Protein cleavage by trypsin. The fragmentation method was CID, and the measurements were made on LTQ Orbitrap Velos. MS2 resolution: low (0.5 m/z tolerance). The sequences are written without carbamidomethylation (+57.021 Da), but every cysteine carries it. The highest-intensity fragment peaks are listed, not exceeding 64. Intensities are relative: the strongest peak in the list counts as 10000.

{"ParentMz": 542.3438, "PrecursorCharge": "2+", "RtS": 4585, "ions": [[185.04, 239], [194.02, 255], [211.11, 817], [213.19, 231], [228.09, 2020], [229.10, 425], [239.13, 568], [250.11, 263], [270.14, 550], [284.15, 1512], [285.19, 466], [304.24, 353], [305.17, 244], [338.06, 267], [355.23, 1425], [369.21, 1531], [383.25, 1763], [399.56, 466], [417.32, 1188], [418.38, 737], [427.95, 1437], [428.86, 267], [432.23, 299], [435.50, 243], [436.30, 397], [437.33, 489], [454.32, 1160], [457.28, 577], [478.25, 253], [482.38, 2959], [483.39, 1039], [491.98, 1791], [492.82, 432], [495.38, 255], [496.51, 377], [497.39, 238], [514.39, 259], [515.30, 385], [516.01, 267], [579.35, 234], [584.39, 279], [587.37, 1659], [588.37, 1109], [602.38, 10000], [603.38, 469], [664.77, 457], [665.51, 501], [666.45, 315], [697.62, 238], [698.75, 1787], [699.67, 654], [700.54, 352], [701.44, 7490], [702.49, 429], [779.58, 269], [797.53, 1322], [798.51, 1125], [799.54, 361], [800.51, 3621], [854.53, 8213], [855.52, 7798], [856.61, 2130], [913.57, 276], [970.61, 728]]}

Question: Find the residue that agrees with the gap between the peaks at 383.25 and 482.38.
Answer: The gap is 99.13, which matches valine (V), residue mass 99.07.

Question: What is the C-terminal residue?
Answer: Lysine, i.e. K.

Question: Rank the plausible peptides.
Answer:
1. IGLVVPSLTGK (prob. 0.99)

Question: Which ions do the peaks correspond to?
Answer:
602.38	y6
701.44	y7
800.51	y8
482.38	b5
383.25	b4
284.15	b3
355.23	a4
454.32	a5
483.39	b5 isotope
970.61	y10
457.28	y9 2+
603.38	y6 isotope
702.49	y7 isotope
666.45	b7
584.39	y6-H2O
913.57	y9
779.58	b8
305.17	y3
579.35	b6